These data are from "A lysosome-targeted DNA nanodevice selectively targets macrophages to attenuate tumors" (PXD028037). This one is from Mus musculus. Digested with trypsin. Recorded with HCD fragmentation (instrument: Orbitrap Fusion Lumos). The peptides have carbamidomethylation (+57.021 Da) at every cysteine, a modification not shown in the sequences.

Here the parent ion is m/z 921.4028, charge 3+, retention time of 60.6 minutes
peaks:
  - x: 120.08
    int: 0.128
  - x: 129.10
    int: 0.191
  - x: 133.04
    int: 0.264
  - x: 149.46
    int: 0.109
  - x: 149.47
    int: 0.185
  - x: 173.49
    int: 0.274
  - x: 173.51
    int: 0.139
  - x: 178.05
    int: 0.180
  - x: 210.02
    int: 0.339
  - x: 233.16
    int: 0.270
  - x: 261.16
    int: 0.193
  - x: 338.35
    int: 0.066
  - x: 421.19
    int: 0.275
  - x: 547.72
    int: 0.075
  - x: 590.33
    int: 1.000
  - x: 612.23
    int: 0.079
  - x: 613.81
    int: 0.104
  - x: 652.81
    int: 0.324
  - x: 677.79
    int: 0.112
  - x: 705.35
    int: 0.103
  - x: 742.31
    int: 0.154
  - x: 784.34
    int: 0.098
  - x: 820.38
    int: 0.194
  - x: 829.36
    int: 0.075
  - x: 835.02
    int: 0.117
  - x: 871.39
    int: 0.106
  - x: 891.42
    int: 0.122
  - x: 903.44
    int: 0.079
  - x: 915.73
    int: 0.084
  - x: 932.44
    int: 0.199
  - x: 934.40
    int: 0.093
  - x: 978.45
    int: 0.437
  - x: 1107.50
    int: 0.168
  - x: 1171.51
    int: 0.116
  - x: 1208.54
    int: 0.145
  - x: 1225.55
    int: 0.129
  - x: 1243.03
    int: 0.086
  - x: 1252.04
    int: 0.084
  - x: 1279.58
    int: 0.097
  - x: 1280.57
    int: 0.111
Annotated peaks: 590.33 y5, 705.35 y6 +D, 820.38 y7 +D, 891.42 y8 +A, 978.45 y9 +S, 1107.50 y10 +E, 1208.54 y11 +T, 1279.58 y12 +A, 1171.51 y21++, 261.16 b2 +LF, 421.19 b3 +C, 784.34 b6 +PEH, 871.39 b7 +S, 1225.55 b10 +PEQ, 677.79 b11++ +E, 742.31 b12++ +E, 129.10 y1-H2O, 1243.03 y22-NH3++, 233.16 a2, 915.73 precursor-NH3+++, 120.08 Imm-F, 133.04 Imm-C(cam), 1280.57 y12 isotope
Interpretation: LFCPEHSPEQEEATESADDPSMKK
Conf.: 99%
PTMs: only the fixed ones | Chemical formula: C115H176N30O45S2 | Calculated mass: 2761.1847 Da | Mass error: +0.7 ppm | Matched intensity: 65% | Backbone bonds with an ion: 14 of 23 | Neutral mass: 2761.187 Da | Order not shown by the fragments: L1-F2, P4-H6, P8-Q10, P20-K24